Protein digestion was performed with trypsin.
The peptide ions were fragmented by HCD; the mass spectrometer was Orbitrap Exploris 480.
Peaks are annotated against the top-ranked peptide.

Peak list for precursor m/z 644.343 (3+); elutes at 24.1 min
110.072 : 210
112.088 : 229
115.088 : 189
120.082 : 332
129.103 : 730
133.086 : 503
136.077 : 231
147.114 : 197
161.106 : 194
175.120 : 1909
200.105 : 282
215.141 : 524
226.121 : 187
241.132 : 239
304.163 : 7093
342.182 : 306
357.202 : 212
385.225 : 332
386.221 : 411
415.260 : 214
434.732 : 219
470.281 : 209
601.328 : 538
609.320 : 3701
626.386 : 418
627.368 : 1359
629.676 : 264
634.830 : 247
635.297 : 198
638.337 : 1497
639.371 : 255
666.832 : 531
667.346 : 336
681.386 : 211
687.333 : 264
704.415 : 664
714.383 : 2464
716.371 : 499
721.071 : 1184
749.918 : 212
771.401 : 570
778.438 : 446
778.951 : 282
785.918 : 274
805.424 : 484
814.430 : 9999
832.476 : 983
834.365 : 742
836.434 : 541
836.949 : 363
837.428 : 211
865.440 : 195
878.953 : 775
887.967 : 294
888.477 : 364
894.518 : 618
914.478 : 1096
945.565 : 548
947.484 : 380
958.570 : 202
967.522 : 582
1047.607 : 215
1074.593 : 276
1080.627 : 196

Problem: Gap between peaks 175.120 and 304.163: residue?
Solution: Gap 129.043: glutamate (E), residue mass 129.043.

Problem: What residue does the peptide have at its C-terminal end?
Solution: Arginine, R.

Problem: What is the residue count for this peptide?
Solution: Residue count: 16.

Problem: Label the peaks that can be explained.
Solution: 175.120 (y1+ +R), 304.163 (y2+ +E), 609.320 (y10++), 666.832 (y11++ +D), 716.371 (y12++ +V), 601.328 (y15+++ +LTR), 714.383 (b6+), 771.401 (b7+ +G), 434.732 (b8++ +P), 967.522 (b9+ +V), 814.430 (b14++), 878.953 (b15++ +E), 836.434 (y14-NH3++), 805.424 (b14-H2O++), 215.141 (a2+), 638.337 (parent-H2O+++), 112.088 (Imm-R-NH3), 120.082 (Imm-F)

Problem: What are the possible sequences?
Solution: ELTRVDGPVIFREDER [0.99]